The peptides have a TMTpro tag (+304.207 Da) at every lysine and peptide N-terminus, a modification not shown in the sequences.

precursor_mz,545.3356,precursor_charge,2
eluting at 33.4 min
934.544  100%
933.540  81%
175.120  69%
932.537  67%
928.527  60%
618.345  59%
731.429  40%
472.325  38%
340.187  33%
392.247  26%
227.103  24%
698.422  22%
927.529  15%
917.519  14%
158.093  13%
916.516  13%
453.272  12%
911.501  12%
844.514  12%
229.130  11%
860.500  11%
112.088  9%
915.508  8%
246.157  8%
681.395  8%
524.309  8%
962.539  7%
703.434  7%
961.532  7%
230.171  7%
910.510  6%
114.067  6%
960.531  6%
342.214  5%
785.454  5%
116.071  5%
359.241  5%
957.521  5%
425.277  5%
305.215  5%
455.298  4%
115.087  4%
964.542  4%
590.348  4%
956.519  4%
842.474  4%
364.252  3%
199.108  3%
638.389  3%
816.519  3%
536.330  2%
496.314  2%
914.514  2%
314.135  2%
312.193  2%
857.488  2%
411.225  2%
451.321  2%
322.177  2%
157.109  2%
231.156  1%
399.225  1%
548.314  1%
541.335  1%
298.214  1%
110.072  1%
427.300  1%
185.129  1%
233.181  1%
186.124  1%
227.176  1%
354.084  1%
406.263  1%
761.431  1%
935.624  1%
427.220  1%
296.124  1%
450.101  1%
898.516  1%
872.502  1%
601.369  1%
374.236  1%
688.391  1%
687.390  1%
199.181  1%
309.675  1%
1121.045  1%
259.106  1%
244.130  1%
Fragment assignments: 175.120 is y1+, 246.157 is y2+, 359.241 is y3+, 472.325 is y4+, 601.369 is y5+, 698.422 is y6+, 392.247 is b1+, 618.345 is b3+, 731.429 is b4+, 844.514 is b5+, 157.109 is y1-H2O+, 158.093 is y1-NH3+, 229.130 is y2-NH3+, 342.214 is y3-NH3+, 455.298 is y4-NH3+, 681.395 is y6-NH3+, 364.252 is a1+, 590.348 is a3+, 703.434 is a4+, 816.519 is a5+, 536.330 is prec-H2O++, 298.214 is int LLA, 322.177 is int PEL-H2O, 340.187 is int PEL, 453.272 is int PELL, 524.309 is int PELLA, 112.088 is imm(R-NH3), 305.215 is tag ion
Possible sequences:
* SPELLAR [99%]
Modifications: only the fixed ones
Elemental formula: C42[13C]7H85N11[15N]2O14
Monoisotopic mass: 1088.6514 Da
Error: +4.8 ppm
Explained intensity: 44%
Bond coverage: 6 of 6
Taxon: Mus musculus
Measured neutral mass: 1088.657 Da

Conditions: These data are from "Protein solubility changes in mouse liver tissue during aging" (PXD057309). The analysed material came from Mus musculus. Liver fractions run on short gels, in-gel trypsin digestion, TMT 18-plex labelling, pooled, basic pH reverse-phase offline fractionation, nano C18 acidic LC-MS/MS (90 min) in data-dependent HCD mode. Experimental condition: run type: fraction series; material: liver; fraction: 31. Proteolysis: trypsin. Note that the data were acquired on Orbitrap Exploris 480 with HCD fragmentation.